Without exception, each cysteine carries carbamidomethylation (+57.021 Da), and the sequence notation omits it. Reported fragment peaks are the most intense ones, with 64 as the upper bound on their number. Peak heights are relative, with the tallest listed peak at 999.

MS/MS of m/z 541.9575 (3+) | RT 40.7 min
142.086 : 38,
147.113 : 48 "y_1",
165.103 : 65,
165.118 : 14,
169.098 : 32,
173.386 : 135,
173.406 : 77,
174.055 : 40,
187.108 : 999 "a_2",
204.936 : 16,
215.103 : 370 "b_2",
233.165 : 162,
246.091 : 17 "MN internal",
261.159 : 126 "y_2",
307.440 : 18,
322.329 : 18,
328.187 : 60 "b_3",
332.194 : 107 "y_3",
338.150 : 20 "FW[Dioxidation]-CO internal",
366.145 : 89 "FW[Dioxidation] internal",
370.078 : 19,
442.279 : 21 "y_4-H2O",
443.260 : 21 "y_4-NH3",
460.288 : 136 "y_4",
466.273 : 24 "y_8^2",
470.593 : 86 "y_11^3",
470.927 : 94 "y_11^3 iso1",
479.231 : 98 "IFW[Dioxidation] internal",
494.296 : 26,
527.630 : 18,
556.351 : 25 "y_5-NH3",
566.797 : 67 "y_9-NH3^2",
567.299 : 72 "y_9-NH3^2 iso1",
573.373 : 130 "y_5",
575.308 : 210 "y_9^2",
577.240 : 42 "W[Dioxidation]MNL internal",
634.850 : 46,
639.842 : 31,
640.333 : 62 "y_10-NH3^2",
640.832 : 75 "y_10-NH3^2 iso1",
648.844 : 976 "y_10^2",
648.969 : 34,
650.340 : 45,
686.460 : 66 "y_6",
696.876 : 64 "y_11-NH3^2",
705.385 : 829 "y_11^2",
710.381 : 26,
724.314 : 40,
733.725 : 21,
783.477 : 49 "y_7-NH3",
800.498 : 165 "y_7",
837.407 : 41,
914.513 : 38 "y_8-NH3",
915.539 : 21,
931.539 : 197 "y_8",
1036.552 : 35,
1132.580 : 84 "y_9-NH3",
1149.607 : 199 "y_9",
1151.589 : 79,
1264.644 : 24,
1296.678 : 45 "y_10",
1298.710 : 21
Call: DVIFW[Dioxidation]MNLLKANK
Estimated probability: 90%
Modified residues: dioxidation on W5
Elemental formula: C75H118N18O20S
Theoretical neutral mass: 1622.8490 Da
Mass error: +1.0 ppm
Intensity explained: 83%
Bonds covered: 11 of 12
Residues the ladder does not order: D1-V2

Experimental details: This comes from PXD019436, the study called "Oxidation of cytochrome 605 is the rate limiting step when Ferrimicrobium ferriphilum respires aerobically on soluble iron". Species of origin: Ferrimicrobium acidiphilum DSM 19497. The sample: run type: fraction series; strain: DSM 19497; material: cells; fraction: basic reverse phase fraction 08. For digestion, trypsin was used. Run on Orbitrap Fusion, fragmented with HCD.